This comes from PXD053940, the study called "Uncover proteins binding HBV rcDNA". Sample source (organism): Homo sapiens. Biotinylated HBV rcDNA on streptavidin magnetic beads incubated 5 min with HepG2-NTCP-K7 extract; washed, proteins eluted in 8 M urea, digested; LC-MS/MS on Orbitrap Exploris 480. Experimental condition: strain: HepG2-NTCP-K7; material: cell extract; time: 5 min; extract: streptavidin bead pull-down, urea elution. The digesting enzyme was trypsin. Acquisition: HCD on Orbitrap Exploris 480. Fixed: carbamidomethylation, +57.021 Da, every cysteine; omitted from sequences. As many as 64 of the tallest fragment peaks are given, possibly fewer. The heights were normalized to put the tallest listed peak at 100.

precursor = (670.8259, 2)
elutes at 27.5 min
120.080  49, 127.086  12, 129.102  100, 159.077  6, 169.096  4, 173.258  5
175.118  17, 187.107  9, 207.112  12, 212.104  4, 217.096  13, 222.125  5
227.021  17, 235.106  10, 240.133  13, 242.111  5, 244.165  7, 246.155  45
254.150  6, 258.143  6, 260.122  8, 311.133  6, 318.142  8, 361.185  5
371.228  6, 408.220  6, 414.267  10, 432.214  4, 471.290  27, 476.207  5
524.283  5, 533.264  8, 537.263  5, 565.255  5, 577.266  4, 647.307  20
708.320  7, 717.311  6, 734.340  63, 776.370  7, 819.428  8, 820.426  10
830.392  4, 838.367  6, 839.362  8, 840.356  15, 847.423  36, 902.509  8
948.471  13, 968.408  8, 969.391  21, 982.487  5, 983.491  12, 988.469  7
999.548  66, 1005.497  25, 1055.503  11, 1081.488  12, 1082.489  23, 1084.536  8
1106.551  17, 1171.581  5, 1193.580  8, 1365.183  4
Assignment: FSTGTLSNTADAR [very high, 99%]
Mods: none | Mass error: +0.3 ppm | Matched intensity: 44% | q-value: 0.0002 | Protein match: Protein cordon-bleu (COBL, O75128) | Protein positions: 1226-1238 | Organism: Homo sapiens | Neutral mass: 1339.637 Da
Labelled peaks: Imm-F at 120.08 | internal TG at 159.08 | y1+ at 175.12 | a2+ at 207.11 | b2-H2O+ at 217.10 | b2+ at 235.11 | internal TGT-H2O at 242.11 | y2+ at 246.16 | internal TGT at 260.12 | b3-H2O+ at 318.14 | y3+ at 361.19 | y4+ at 432.21 | b5-H2O+ at 476.21 | y5+ at 533.26 | y6+ at 647.31 | y7-NH3+ at 717.31 | y7+ at 734.34 | y8-NH3+ at 830.39 | y8+ at 847.42 | y9+ at 948.47 | y10-NH3+ at 988.47 | y10+ at 1005.50 | y11+ at 1106.55 | y12+ at 1193.58